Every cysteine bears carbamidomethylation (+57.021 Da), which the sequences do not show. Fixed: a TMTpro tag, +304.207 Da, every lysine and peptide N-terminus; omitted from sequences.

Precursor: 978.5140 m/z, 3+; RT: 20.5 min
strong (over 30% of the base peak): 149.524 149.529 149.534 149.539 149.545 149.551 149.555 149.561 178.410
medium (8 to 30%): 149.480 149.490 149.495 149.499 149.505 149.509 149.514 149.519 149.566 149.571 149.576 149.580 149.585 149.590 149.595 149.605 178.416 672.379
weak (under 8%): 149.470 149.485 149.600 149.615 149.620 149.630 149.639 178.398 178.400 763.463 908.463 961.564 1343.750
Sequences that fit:
* AQTSTDAPTSAPSAPPSTPTPSAGK (confidence 0.60)
Neutral mass: 2932.520 Da
Fragment ions: 763.463 is y5; 961.564 is y7; 1343.750 is y11; 672.379 is y11++; 908.463 is b6

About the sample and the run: Derived from Homo sapiens. The sample: strain: HCT116; material: cell lysate; extract: soluble fraction after 48-58 °C heat gradient; multiplexed treatments: water control, O-acetyl-ADP-ribose, ADP-ribose, nicotinamide, NAD, AMP (1 mM each). Protease for the digest: trypsin. Peptides were fragmented with HCD and the spectra were recorded on Orbitrap Fusion Lumos.